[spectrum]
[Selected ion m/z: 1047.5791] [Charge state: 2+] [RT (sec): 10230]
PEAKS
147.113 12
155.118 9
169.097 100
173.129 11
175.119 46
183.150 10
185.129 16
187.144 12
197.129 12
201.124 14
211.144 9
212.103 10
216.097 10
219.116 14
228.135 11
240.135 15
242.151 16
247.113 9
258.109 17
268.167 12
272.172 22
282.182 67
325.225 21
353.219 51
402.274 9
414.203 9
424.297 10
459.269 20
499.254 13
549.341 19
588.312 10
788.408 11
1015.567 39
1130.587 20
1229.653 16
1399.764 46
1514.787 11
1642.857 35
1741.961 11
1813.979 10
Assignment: PALAVGADGLVDSGALVEAVNR (prob. 90%)
Modifications: none; Precursor error: +15.3 ppm; Share of listed intensity explained: 67%; Cleavages seen: 12 of 21; Order not fixed by the main ion series: P1-A2, G6-A7, G9-L10, S13-V17, A19-N21
Marked peaks: 169.097 = b2, 175.119 = y1, 185.129 = internal AL, 216.097 = internal SGA, 228.135 = internal AVG, 242.151 = internal GAL, 282.182 = b3, 325.225 = a4, 353.219 = b4, 414.203 = internal EAVN, 459.269 = y4, 588.312 = y5, 1015.567 = y10, 1130.587 = y11, 1229.653 = y12, 1399.764 = y14, 1514.787 = y15, 1642.857 = y17

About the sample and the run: Sample source (organism): Chlamydomonas reinhardtii. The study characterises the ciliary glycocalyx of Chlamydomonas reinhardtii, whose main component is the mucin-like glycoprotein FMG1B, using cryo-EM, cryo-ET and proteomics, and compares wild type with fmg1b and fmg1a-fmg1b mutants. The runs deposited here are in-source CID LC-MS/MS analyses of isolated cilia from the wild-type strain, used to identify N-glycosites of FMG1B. Sample conditions: strain: M32; genotype: wild type; material: isolated cilia. enzyme=trypsin. Measured on Q Exactive HF (HCD).